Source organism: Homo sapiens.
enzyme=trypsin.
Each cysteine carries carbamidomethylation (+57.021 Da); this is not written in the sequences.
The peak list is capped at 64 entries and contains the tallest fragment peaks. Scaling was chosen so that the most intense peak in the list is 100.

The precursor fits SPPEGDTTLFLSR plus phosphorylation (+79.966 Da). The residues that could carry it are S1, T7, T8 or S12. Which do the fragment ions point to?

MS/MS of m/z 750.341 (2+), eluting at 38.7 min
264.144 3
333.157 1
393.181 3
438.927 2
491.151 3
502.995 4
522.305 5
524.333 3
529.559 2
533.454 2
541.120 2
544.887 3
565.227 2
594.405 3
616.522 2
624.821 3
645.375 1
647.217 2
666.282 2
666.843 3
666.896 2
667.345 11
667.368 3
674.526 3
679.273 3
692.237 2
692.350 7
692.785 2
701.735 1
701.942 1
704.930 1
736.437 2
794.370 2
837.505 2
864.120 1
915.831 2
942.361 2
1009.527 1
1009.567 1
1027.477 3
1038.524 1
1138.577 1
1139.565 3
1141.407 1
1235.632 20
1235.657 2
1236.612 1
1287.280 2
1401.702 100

Position of the modification: S1. Written out: S[+79.9663]PPEGDTTLFLSR. Take b4 at 491.151, y12^2 at 666.843 and y11 at 1235.632: this evidence fits S1 and not T7. Looking at b4 at 491.151, y12^2 at 666.843 and y11 at 1235.632, the match is with S1, not with T8. Supporting ion data: b4 at 491.151, y4 at 522.305 and y11 at 1235.632. Fit: S1, not S12.

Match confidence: confident, 99%
Assignments: [(1235.632, "y11"), (522.305, "y4"), (393.181, "b4-H3PO4"), (1027.477, "b10-H3PO4"), (491.151, "b4"), (666.843, "y12^2"), (565.227, "b6-H3PO4"), (736.437, "y6"), (666.282, "b7-H3PO4"), (1009.527, "y9"), (1138.577, "y10")]